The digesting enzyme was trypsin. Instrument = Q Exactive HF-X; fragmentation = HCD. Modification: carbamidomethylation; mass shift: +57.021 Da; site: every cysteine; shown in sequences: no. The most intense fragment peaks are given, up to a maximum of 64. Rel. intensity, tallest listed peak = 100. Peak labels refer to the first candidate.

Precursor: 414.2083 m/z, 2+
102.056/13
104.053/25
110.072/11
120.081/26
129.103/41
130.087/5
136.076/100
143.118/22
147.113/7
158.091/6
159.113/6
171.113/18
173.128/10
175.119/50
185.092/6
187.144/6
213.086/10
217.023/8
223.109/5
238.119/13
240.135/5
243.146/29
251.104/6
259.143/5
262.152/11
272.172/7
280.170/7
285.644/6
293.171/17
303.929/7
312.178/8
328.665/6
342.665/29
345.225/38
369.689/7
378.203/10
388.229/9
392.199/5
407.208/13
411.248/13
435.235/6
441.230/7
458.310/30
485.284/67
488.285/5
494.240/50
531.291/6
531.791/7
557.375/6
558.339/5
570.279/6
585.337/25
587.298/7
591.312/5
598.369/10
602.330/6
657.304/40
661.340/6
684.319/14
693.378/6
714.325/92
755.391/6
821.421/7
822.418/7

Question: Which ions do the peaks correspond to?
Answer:
ion	m/z
y1	175.119
y3	407.208
y4	494.240
y5	657.304
y6	714.325
b2	171.113
y1-NH3	158.091
y2-NH3	259.143
a2	143.118
internal-YS-CO	223.109
internal-YS	251.104
M immonium	104.053
Y immonium	136.076

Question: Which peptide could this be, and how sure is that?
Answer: LGYSMTR
Estimated probability: 0.99
Could also be: none
Likely co-fragmented peptide: FRHENVIGIR (3+), giving y3 345.225, y4 458.310, y5 557.375, b4 570.279, b5 684.319